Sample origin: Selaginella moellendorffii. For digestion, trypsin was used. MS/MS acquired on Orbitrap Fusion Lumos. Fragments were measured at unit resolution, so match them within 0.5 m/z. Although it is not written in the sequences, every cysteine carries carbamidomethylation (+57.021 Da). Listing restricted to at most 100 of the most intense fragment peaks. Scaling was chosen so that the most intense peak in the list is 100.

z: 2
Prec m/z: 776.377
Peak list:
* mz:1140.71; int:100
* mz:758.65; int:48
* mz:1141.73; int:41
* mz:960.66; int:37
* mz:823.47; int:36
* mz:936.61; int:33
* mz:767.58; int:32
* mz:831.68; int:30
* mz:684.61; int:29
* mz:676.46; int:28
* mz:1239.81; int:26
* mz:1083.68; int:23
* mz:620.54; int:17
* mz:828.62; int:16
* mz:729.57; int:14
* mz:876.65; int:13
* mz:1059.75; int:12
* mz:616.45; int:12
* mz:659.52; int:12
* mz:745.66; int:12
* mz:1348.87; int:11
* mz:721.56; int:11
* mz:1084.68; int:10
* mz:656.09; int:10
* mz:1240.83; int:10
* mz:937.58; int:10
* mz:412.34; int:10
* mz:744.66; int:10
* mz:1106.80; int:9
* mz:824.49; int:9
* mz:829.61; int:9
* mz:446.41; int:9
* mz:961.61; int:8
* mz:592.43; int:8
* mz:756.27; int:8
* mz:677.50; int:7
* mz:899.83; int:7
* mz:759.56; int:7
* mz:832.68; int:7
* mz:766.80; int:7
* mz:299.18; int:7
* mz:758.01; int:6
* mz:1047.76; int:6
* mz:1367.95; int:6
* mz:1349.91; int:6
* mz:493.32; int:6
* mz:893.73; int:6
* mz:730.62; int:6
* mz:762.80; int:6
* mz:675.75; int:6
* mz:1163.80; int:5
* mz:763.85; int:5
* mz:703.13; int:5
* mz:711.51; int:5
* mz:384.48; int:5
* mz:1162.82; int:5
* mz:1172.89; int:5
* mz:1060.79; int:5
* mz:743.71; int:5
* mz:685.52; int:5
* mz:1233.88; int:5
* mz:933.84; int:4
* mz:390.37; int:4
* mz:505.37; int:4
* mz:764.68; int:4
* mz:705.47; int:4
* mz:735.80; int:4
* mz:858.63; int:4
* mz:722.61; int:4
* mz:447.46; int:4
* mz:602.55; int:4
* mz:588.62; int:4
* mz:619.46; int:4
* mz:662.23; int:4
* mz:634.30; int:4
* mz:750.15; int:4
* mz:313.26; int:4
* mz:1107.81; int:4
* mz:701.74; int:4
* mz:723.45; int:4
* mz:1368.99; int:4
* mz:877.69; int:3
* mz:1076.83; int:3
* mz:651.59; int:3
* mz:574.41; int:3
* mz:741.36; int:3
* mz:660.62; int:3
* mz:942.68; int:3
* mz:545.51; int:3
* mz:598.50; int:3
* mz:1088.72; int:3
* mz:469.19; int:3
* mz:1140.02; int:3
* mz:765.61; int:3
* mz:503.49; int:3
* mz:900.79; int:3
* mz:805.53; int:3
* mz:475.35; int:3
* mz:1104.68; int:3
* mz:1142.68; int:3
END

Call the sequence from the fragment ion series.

Precursor record: m/z 776.377 | charge 2+ | neutral mass 1550.739 Da.

y series | from C-terminus | start H2O + H+ (19.018):
y 390.37: +371.35 = an unread stretch
y 505.37: +115.00 = D
y 619.46: +114.09 = N
y 676.46: +57.00 = G
y 823.47: +147.01 = possibly F, or M(+15.99)
y 936.61: +113.14 = L/I
y 1083.68: +147.07 = F
y 1140.71: +57.03 = G
y 1239.81: +99.10 = V
Step from the last y ion to MH+: 311.94 = possibly R + R

We read the b series from the N-terminus, starting from a proton (1.007):
b 313.26: +312.25 = possibly R + R
b 616.45: +303.19 = a gap, perhaps F + R, or M(+15.99) + R
b 729.57: +113.12 = L/I
b 876.65: +147.08 = possibly F, or M(+15.99)
b 1047.76: +171.11 = a gap, perhaps G + N
b 1162.82: +115.06 = D
b 1233.88: +71.06 = A
b 1348.87: +114.99 = D
Remainder from the last b ion to MH+ minus water: 184.87 = a gap, perhaps A + N, or G + K/Q

These steps get as far as <gap 312.25>VGFL<gap 147.08>GNDAD<gap 184.87>, leaving the gaps open. Read L as L or I.

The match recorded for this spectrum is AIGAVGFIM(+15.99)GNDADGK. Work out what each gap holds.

The gap of 312.25 is AIGA, calculated 312.180.
The gap of 147.08 is M(+15.99), calculated 147.035.
The gap of 184.87 is GK, calculated 185.116.
Total: 1550.740 Da calculated, 1550.739 Da from the precursor.

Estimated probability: 0.99
Peak identities: {"b4": 313.26, "a5": 384.48, "y4": 390.37, "b5 or y8^2": 412.34, "y5": 505.37, "a7": 588.62, "b7-18": 598.50, "b7": 616.45, "y6": 619.46, "y12^2": 620.54, "y13^2": 656.09, "y7-17": 659.52, "y7-17 13C": 660.62, "y7": 676.46, "y7 13C": 677.50, "y14^2": 684.61, "b8-18": 711.51, "b8": 729.57, "b8 13C": 730.62, "prec-18^2": 767.58, "y8-18": 805.53, "y8": 823.47, "y8 13C": 824.49, "b9-18": 858.63, "b9": 876.65, "b9 13C": 877.69, "y9": 936.61, "y9 13C": 937.58, "b11": 1047.76, "y10": 1083.68, "y10 13C": 1084.68, "y11": 1140.71, "y11 13C": 1141.73, "b12": 1162.82, "b13": 1233.88, "y12": 1239.81, "y12 13C": 1240.83, "b14": 1348.87, "b14 13C": 1349.91}